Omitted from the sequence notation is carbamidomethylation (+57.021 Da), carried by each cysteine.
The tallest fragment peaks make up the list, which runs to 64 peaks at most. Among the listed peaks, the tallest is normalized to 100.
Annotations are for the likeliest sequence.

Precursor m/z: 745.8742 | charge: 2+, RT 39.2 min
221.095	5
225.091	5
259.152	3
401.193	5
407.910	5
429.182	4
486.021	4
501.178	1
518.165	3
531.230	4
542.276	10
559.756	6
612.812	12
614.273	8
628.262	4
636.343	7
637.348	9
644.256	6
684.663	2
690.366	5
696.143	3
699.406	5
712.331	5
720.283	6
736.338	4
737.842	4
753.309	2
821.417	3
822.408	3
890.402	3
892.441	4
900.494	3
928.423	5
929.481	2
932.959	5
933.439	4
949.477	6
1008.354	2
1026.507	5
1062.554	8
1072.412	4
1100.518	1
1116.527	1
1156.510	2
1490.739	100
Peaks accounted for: y6 = 690.366, y7 +M = 821.417, y8 +Q = 949.477, y9 +L = 1062.554, b2 +GY = 221.095, b4 +AH = 429.182, b5 +L = 542.276, b7 2+ +QM = 401.193, b10 +TDV = 1116.527, prec = 1490.739
Peptide: GYAHLQMTDVISR 0.99
Chemical formula: C64H103N19O20S | Calculated mass: 1489.7347 Da | Mass error: -0.6 ppm | Protein: NADH dehydrogenase subunit 7 (CHLRE_09g405850v5, Q6V9A8) | Residues: 432-444 | Protein's organism: Chlamydomonas reinhardtii | Measured neutral mass: 1489.734 Da | Termini: one end was not made by the enzyme | Order taken from the database: G1-Y2, A3-H4, T8-V10, I11-R13

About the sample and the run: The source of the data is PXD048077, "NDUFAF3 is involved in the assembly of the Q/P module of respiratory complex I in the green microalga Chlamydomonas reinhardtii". The sample was prepared from Chlamydomonas reinhardtii. Peptides were produced with trypsin as the protease. Instrument | Q Exactive.